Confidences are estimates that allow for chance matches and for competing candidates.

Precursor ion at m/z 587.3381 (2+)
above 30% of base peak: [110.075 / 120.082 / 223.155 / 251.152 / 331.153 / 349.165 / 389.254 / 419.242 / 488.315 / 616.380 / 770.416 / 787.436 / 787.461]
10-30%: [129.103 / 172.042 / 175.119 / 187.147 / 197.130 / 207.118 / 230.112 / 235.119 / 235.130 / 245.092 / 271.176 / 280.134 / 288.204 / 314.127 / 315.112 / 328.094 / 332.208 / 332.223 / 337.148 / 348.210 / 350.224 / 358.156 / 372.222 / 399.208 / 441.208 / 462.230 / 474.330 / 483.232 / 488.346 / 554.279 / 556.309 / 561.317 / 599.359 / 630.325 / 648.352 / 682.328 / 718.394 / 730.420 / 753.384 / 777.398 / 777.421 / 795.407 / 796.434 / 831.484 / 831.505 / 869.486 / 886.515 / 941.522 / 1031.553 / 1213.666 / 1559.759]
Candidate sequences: {"ITQLEDLTLK": "90%"}
Chemical formula: C52H92N12O18
Calculated mass: 1172.6653 Da
Share of listed intensity explained: 8%
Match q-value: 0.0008
Protein: Kinesin-like protein KIF15 (Kif15, Q6P9L6)
Protein's organism: Mus musculus
Precursor neutral mass: 1172.662 Da
Residues the ladder does not order: I1-Q3, E5-D6, L7-K10
Peak assignments: 474.33 is y4 | 718.39 is y6 | 831.48 is y7 | 129.10 is y1-H2O | 941.52 is y8-H2O | 197.13 is b2-H2O | 682.33 is b6-H2O | 187.15 is a2

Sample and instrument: The sample comes from Mus musculus. The sample: material: testis; genotype: PRSS37-EGFP knock-in heterozygous; extract: anti-GFP immunoprecipitation. For digestion, trypsin was used. Analysis was carried out on TripleTOF 5600.